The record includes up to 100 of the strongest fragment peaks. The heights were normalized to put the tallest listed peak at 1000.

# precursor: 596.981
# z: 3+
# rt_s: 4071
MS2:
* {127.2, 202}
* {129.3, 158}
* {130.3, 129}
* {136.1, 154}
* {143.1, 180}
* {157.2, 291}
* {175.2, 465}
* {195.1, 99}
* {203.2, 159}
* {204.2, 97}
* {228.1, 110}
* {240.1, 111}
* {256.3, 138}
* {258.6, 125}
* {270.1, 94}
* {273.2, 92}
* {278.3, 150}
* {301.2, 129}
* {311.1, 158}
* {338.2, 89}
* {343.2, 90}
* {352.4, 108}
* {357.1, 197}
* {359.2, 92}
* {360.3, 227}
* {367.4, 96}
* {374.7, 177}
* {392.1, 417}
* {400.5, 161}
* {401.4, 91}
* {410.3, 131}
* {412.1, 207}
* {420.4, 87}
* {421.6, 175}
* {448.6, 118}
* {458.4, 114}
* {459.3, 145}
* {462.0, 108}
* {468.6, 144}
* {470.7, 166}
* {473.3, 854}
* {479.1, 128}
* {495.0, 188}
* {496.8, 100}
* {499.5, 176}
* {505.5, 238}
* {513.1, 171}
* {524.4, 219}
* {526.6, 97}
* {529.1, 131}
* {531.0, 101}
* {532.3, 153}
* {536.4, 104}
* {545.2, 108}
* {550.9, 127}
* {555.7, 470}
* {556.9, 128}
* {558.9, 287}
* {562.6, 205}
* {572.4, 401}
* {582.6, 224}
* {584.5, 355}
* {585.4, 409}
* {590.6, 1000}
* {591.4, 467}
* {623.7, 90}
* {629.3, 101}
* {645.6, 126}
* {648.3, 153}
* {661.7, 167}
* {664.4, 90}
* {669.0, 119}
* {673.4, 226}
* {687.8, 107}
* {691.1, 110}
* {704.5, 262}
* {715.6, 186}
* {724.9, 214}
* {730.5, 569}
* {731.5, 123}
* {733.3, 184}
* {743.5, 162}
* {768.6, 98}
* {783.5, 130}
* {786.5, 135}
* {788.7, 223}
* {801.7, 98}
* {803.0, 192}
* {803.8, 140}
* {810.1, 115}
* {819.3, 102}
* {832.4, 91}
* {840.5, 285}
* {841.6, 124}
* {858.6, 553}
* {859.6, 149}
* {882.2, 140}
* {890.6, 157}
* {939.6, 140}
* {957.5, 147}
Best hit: AMSSVEGAVVGAGTVLNAR [near certain, 99%]
PTMs: none; Formula: C74H129N23O26S; Calculated mass: 1787.9200 Da; Bond coverage: 11 of 18; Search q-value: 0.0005; Neutral mass: 1787.921 Da; Stretches of unproven order: A1-M2, S3-A8, N17-A18
Peak identities: 157.2 [y1-H2O+] | 175.2 [y1+] | 203.2 [b2+] | 343.2 [y3-NH3+] | 359.2 [b4-H2O+] | 360.3 [y3+] | 473.3 [y4+] | 495.0 [b11++] | 529.1 [y11++] | 558.9 [b13++] | 572.4 [y5+] | 673.4 [y6+] | 715.6 [b16++] | 730.5 [y7+] | 731.5 [y7+ isotope] | 783.5 [y8-H2O+] | 832.4 [b9+] | 858.6 [y9+] | 957.5 [y10+]

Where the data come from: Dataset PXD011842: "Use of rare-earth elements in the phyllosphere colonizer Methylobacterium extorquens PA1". Sample from Methylorubrum extorquens PA1. Sample details: strain: PA1; material: bacterial cells; setting: in planta (Arabidopsis thaliana phyllosphere). The sample was digested using trypsin. The spectra come from Orbitrap Fusion, and fragmentation was by HCD. Expect fragment mass errors of up to 0.5 m/z.